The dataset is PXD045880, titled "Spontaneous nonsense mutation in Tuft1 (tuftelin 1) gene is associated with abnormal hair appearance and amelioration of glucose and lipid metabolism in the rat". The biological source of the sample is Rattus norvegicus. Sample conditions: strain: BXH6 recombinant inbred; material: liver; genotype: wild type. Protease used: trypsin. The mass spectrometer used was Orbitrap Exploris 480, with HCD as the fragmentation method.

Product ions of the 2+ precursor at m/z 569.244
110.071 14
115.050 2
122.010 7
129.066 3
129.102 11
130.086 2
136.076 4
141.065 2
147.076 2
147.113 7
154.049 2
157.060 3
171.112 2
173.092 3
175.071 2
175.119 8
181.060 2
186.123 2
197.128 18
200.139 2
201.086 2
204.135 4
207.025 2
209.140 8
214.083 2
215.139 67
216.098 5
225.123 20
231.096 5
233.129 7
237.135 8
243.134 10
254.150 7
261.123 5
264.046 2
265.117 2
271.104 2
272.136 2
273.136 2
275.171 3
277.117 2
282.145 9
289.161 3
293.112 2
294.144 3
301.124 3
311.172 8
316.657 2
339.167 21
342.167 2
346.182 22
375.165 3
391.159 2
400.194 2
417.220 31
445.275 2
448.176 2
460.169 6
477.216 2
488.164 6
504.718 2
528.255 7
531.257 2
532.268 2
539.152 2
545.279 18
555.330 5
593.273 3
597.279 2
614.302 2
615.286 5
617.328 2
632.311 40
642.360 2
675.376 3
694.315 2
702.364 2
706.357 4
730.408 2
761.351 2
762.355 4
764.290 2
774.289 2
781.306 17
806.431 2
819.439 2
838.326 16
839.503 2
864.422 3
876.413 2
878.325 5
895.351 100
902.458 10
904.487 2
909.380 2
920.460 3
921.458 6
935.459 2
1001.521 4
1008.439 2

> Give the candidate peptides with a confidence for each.
  ELGGC[Methylthio]SQAGNR 0.99

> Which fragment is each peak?
175.119: y1; 289.161: y2; 346.182: y3; 417.220: y4; 545.279: y5; 632.311: y6; 316.657: y6^2; 781.306: y7; 391.159: y7^2; 838.326: y8; 895.351: y9; 448.176: y9^2; 1008.439: y10; 504.718: y10^2; 243.134: b2; 272.136: y2-NH3; 400.194: y4-NH3; 528.255: y5-NH3; 614.302: y6-H2O; 615.286: y6-NH3; 764.290: y7-NH3; 878.325: y9-NH3; 225.123: b2-H2O; 282.145: b3-H2O; 339.167: b4-H2O; 488.164: b5-H2O; 774.289: b8-H2O; 215.139: a2; 115.050: internal-GG; 129.066: internal-AG; 171.112: internal-LG; 207.025: internal-GC[Methylthio]; 216.098: internal-SQ; 264.046: internal-GGC[Methylthio]

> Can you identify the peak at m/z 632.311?
The ion y6 accounts for m/z 632.311: the last 6 residues (SQAGNR), charge 1+.

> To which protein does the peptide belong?
ArfGAP with FG repeats 2 (Agfg2, A0A8I6GAX8), residues 35 to 45.

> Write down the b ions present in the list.
b2.